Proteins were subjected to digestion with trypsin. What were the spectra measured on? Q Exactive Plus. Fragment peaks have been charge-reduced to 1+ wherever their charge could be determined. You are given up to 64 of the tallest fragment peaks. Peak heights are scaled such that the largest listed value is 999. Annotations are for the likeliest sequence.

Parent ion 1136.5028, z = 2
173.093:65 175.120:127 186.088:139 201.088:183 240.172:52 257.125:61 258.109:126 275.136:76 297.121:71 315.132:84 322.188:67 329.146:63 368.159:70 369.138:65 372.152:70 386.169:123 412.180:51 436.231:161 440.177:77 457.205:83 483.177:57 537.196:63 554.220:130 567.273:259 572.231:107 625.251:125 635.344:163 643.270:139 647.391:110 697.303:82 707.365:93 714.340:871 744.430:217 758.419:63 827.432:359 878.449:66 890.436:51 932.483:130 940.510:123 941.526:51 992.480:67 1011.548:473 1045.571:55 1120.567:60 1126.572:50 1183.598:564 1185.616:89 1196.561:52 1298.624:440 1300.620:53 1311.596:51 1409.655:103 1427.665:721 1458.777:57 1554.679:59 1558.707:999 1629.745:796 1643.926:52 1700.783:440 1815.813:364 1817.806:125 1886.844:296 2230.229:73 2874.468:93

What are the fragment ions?
173.093 -> a2; 175.120 -> y1; 186.088 -> int. GQ; 201.088 -> b2; 257.125 -> int. GQA; 258.109 -> b3; 297.121 -> int. EGQ-H2O; 315.132 -> int. EGQ; 322.188 -> y2; 329.146 -> int. ADAA; 368.159 -> b4-H2O; 369.138 -> b4-NH3; 372.152 -> int. GQAD; 386.169 -> b4; 436.231 -> y3; 440.177 -> b5-NH3; 457.205 -> b5; 554.220 -> b6-H2O; 567.273 -> y4; 572.231 -> b6; 643.270 -> b7; 714.340 -> y5; 827.432 -> y6; 940.510 -> y7; 1011.548 -> y8; 1126.572 -> y9; 1183.598 -> y10; 1298.624 -> y11; 1409.655 -> y12-H2O; 1427.665 -> y12; 1558.707 -> y13; 1629.745 -> y14; 1700.783 -> y15; 1815.813 -> y16; 1886.844 -> y17

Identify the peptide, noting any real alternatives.
1. AEGQADAAMEDGDALIFMNFR - 0.99